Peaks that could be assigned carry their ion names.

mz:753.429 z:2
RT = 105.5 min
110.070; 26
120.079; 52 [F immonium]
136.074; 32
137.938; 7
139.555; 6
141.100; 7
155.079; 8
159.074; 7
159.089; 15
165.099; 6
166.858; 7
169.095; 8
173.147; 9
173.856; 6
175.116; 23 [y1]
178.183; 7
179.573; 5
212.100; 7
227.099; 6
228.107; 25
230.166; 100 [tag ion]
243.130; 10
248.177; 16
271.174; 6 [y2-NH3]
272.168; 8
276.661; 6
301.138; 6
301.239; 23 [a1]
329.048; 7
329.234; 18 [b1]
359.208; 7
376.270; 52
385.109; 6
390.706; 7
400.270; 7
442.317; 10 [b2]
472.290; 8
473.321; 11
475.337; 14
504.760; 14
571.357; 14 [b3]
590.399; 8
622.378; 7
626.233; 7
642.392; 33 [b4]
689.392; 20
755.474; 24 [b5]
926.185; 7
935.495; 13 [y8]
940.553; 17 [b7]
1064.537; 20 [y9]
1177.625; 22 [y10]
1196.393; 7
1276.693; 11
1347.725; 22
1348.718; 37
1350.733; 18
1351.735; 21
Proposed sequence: (tmt)-VIEALQGMFIR, 99%
Modifications: a TMT 6/10/11-plex tag on the N-terminus
Elemental formula: C66[13C]4H117N16[15N]O17S
Theoretical neutral mass: 1504.8639 Da
Protein: HECT-type E3 ubiquitin transferase (Herc1, E9PZP8)
Position in protein: 607-617
Species: Mus musculus

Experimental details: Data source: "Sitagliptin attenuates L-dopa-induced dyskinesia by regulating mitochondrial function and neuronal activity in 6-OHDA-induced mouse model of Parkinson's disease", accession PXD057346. The material is from Mus musculus. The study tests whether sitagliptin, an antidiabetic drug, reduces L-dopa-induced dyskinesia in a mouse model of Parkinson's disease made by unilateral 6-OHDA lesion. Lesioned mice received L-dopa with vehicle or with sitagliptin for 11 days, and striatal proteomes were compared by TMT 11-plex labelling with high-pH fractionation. Sample details: run type: fraction series; material: striatum; mixed conditions: vehicle + L-dopa and sitagliptin + L-dopa; fraction: fraction 11. Protease used: trypsin. The instrument was Orbitrap Exploris 240, and the fragmentation method was HCD.